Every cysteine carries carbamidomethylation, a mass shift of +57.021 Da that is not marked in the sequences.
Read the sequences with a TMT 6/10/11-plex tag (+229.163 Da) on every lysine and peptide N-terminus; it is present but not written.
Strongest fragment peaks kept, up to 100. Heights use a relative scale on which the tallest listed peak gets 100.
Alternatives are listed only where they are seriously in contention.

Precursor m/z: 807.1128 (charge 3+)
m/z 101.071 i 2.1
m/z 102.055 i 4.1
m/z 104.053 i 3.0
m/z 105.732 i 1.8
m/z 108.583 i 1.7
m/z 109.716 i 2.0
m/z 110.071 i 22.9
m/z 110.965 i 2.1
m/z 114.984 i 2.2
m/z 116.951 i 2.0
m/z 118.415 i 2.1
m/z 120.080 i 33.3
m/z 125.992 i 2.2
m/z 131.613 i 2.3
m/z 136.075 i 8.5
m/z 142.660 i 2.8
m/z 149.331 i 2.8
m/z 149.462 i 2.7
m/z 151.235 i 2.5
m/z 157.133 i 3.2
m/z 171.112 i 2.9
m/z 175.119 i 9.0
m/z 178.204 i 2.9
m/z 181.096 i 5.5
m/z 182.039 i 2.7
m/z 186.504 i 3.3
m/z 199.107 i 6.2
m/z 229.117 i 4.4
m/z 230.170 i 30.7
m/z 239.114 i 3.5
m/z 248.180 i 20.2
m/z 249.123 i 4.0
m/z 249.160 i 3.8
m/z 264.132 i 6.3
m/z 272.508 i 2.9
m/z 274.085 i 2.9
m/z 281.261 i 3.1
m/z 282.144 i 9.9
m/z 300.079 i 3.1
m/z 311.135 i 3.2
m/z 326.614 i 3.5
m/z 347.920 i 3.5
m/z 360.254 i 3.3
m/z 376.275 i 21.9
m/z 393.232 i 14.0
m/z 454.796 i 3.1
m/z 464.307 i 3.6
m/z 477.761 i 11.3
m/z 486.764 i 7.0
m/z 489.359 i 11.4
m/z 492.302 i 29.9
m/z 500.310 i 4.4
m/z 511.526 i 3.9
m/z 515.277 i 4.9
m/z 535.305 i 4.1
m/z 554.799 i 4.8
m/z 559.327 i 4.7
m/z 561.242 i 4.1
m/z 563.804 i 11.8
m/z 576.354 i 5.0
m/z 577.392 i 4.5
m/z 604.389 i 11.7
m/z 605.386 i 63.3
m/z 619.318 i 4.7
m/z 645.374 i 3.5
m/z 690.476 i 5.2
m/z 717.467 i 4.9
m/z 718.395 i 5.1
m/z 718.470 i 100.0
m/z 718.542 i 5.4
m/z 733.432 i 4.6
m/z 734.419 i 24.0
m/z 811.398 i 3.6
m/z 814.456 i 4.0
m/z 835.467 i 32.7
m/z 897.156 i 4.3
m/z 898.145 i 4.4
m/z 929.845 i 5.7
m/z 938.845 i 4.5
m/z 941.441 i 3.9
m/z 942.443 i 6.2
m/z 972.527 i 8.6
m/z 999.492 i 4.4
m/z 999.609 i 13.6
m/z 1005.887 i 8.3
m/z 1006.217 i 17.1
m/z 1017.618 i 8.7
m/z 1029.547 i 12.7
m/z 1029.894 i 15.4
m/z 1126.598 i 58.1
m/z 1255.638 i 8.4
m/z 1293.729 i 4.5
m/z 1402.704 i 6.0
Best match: YVIIPTTFEPGHTGEFLLR (very high)
Mods: only the fixed ones; Chemical formula: C112[13C]4H176N25[15N]O30; Monoisotopic mass: 2418.3150 Da; Mass error: +0.6 ppm; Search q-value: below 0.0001; From protein: Calpain 5 (CAPN5, A0ABI7YAF7); Position in protein: 472-490; Taxon: Felis catus; Residues the ladder does not order: P5-T7, G14-L18
Peak annotations: [(175.119, "y_1 +R"), (734.419, "y_6"), (835.467, "y_7 +T"), (972.527, "y_8 +H"), (486.764, "y_8(2+)"), (1029.547, "y_9 +G"), (515.277, "y_9(2+)"), (1126.598, "y_10 +P"), (563.804, "y_10(2+)"), (1255.638, "y_11 +E"), (1402.704, "y_12 +F"), (393.232, "b_1 +Y"), (492.302, "b_2 +V"), (605.386, "b_3 +I"), (718.470, "b_4 +I"), (1017.618, "b_7 +PTT"), (1293.729, "b_9 +FE"), (477.761, "y_8-H2O(2+)"), (554.799, "y_10-H2O(2+)"), (619.318, "y_11-H2O(2+)"), (999.609, "b_7-H2O"), (464.307, "a_2"), (577.392, "a_3"), (690.476, "a_4"), (171.112, "internal-PT-CO"), (181.096, "internal-PT-H2O"), (199.107, "internal-PT"), (239.114, "internal-HT"), (249.123, "internal-TF"), (102.055, "imm E"), (110.071, "imm H"), (120.080, "imm F"), (136.075, "imm Y"), (230.170, "intact tag")]

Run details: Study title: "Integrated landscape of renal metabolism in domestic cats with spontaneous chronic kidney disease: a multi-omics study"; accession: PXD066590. The sample material stems from Felis catus. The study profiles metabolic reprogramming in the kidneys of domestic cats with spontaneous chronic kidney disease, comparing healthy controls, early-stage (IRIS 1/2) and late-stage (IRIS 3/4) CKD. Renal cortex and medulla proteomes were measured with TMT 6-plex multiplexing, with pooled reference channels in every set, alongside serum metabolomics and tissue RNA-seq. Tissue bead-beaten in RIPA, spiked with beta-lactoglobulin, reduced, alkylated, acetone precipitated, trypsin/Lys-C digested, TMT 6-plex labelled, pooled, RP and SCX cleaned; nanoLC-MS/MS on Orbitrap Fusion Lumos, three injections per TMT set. Recorded for this sample: material: kidney medulla. For digestion, trypsin was used. Which instrument? Orbitrap Fusion Lumos.